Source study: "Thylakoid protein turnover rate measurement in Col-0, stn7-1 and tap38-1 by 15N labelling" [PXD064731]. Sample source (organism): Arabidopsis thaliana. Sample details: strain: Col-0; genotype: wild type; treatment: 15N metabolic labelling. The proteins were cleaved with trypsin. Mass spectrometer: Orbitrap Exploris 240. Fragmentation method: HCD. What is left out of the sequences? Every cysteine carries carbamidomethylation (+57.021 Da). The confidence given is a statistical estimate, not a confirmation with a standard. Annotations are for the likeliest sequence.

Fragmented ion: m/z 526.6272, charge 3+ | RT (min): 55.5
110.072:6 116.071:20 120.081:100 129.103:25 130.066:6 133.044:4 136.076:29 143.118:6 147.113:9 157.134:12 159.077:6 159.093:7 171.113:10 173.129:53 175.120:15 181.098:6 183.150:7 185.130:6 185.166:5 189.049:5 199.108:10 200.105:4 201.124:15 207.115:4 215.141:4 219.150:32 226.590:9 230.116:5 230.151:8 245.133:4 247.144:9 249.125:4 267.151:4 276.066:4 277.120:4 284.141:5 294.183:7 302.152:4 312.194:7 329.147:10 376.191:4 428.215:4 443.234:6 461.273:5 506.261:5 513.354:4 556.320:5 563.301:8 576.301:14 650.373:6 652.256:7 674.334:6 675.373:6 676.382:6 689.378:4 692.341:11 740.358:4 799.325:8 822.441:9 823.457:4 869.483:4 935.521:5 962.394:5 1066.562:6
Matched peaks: y1 +K 147.113, y4 +GEK 461.273, y5 +N[Deamidated] 576.301, y6 +V 675.373, y7 +F 822.441, y8 +I 935.521, y9 +M 1066.562, y12^2 +PTI 689.378, b2 +SI 201.124, y1-H2O 129.103, a2 173.129, internal-IPT-H2O 294.183, internal-IPT 312.194, internal-PTIM 443.234, internal-PTIMI 556.320, immonium F 120.081
Top hit: SIPTIMIFVN[Deamidated]GEKK
How sure: firm
Mods: deamidation on N10; Chemical formula: C72H120N16O21S; Monoisotopic mass: 1576.8535 Da; Precursor error: +4.0 ppm; Explained intensity: 43%; Cleavages seen: 8 of 13; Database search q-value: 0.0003; Measured neutral mass: 1576.860 Da; Order taken from the database: S1-I2, P3-I5, G11-K13